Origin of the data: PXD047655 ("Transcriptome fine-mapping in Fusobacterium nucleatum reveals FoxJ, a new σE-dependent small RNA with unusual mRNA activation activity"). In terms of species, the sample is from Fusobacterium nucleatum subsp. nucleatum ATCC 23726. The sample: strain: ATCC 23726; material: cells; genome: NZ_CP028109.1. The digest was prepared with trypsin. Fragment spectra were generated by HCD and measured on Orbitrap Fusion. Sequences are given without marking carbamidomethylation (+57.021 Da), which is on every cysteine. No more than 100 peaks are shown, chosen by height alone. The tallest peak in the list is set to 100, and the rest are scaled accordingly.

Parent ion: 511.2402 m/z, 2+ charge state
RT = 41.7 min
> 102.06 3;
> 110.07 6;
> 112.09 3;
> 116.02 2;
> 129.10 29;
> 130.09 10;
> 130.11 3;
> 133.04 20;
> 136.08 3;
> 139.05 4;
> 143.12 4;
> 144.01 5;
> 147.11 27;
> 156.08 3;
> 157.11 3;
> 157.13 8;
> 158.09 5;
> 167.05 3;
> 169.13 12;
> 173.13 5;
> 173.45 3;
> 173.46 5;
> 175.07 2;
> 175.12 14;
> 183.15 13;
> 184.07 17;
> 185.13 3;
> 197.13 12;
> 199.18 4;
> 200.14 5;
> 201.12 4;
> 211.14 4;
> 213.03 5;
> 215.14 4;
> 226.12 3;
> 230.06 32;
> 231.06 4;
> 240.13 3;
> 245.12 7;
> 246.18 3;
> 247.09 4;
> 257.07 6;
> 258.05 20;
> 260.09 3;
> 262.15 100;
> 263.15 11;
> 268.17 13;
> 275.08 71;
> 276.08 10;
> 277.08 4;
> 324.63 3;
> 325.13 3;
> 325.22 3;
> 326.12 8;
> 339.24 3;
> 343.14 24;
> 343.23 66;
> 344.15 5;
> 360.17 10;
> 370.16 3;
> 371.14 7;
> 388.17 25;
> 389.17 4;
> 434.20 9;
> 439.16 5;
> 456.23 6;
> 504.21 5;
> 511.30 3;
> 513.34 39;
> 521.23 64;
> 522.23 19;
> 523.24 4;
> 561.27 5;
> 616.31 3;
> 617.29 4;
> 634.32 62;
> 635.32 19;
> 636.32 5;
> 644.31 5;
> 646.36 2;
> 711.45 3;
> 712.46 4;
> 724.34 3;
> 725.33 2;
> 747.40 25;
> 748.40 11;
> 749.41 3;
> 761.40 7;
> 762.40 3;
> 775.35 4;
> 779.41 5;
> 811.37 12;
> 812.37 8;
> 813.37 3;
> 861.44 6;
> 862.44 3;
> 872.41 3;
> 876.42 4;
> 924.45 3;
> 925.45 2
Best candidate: CNIISGDSR, 99%
Error: +0.0 ppm | Explained intensity: 53% | Cleavages seen: 7 of 8 | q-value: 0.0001 | Protein: Ribonuclease H1 N-terminal domain-containing protein (HMPREF0397_0074, D5RA39) | Organism: Fusobacterium nucleatum | Neutral mass: 1020.466 Da | Order taken from the database: G6-D7
Marked peaks: immonium R-NH3 at 112.09, a(1)+ at 133.04, y(1)-H2O+ at 157.11, y(1)-NH3+ at 158.09, internal IS-CO at 173.13, y(1)+ at 175.12, internal IS at 201.12, y(2)-NH3+ at 245.12, a(2)+ at 247.09, b(2)-H2O+ at 257.07, b(2)-NH3+ at 258.05, internal SGD at 260.09, y(2)+ at 262.15, y(2)+ iso1 at 263.15, b(2)+ at 275.08, b(2)+ iso1 at 276.08, a(3)+ at 360.17, b(3)-H2O+ at 370.16, b(3)-NH3+ at 371.14, b(3)+ at 388.17, b(3)+ iso1 at 389.17, y(4)+ at 434.20, y(5)-NH3+ at 504.21, y(5)+ at 521.23, y(5)+ iso1 at 522.23, y(5)+ iso2 at 523.24, y(6)-H2O+ at 616.31, y(6)-NH3+ at 617.29, y(6)+ at 634.32, y(6)+ iso1 at 635.32, y(6)+ iso2 at 636.32, y(7)+ at 747.40, y(7)+ iso1 at 748.40, y(7)+ iso2 at 749.41, y(8)+ at 861.44, y(8)+ iso1 at 862.44